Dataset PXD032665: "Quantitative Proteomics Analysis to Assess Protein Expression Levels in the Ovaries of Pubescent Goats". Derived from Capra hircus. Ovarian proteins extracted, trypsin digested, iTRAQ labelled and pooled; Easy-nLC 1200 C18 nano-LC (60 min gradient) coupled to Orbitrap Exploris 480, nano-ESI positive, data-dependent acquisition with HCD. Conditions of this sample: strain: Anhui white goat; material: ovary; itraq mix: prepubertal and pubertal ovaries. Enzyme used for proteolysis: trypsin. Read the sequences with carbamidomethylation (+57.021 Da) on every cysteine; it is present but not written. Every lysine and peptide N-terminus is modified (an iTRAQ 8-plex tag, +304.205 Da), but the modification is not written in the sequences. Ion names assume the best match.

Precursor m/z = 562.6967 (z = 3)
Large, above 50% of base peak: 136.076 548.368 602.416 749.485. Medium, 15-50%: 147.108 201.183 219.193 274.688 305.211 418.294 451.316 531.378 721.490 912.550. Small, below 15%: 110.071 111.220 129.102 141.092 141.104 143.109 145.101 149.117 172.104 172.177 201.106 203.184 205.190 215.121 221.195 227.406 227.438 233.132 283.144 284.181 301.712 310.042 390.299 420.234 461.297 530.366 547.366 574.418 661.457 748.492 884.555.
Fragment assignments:
451.316  y(1) +K
548.368  y(2) +P
274.688  y(2)^2+
661.457  y(3) +L
418.294  b(1) +I
531.378  b(2) +L
602.416  b(3) +A
749.485  b(4) +F
912.550  b(5) +Y
390.299  a(1)
574.418  a(3)
721.490  a(4)
884.555  a(5)
136.076  Imm-Y
305.211  cleaved tag
Hits: {"ILAFYLLPK": "99%"}
Modified residues: only the fixed ones; Formula: C70[13C]14H136N16[15N]2O17; Precursor mass error: -3.5 ppm; Explained intensity: 73%; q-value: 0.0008; Observed mass: 1685.068 Da